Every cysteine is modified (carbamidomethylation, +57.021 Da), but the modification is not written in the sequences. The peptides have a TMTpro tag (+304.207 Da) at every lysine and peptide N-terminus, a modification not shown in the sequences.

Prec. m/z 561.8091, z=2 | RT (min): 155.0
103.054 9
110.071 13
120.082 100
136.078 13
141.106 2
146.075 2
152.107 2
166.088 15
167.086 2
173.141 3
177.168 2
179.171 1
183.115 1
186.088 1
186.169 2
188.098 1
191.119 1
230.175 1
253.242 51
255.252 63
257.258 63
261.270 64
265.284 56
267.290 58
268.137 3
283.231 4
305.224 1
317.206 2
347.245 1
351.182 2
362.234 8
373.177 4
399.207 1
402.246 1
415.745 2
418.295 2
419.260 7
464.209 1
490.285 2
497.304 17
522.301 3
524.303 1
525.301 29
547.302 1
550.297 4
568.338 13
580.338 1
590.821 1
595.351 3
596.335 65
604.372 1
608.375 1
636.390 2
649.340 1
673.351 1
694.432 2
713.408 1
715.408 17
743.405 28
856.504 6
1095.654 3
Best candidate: GYAFITF
Confidence in the match: 95%
Alternative assignments: none close
Chemical formula: C50[13C]7H80N8[15N]2O13; Theoretical neutral mass: 1121.6082 Da; Precursor error: -4.0 ppm; Intensity explained: 40%; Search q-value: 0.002; Organism: Cricetulus griseus; Order taken from the database: none
What each peak is:
120.082 → Imm-F
136.078 → Imm-Y
166.088 → y1
362.234 → b1
497.304 → a2
525.301 → b2
568.338 → a3
596.335 → b3
715.408 → a4
743.405 → b4
856.504 → b5

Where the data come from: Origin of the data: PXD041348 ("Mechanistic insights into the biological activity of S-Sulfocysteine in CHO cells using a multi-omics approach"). The biological material was derived from Cricetulus griseus. Conditions of this sample: run type: fraction series; strain: CHO-K1 GS; material: cells; extract: tryptic peptides, high pH reversed-phase fraction; fraction: fraction 4. For digestion, trypsin was used. Acquisition was done on timsTOF Pro.